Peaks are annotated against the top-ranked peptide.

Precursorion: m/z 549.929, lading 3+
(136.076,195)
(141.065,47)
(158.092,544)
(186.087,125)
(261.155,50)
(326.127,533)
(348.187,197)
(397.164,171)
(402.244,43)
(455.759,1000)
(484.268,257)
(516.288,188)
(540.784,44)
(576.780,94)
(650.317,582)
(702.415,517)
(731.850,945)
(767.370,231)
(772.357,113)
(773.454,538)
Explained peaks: 402.244 is y(4), 516.288 is y(5), 576.780 is y(10)++, 650.317 is y(11)++, 731.850 is y(12)++, 767.370 is y(13)++, 186.087 is b(2), 158.092 is a(2), 136.076 is imm Y
Sequences that fit:
- NAYFNRDNHNAGVR, 90%
Share of listed intensity explained: 46%
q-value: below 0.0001
Protein match: Histidine-specific outer membrane porin D (opdC, Q88PP9)
Neutral mass: 1646.765 Da
Order not shown by the fragments: N5-H9, A11-R14
Another precursor seems to contribute: MGHAGAIISGGK, 2+, precursor 549.79. Ions: 261.155 is y(3), 326.127 is b(3), 348.187 is y(4), 397.164 is b(4), 702.415 is y(8), 773.454 is y(9)

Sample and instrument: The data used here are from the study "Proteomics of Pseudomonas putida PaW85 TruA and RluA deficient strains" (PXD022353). In terms of species, the sample is from Pseudomonas putida KT2440. Sample details: strain: PaW85 (KT2440 isogenic); material: whole cells; genotype: truA deletion; medium: M9 glucose + casamino acids; time: mid-log phase. The digestion used trypsin. Measurements were performed with LTQ Orbitrap XL as the instrument.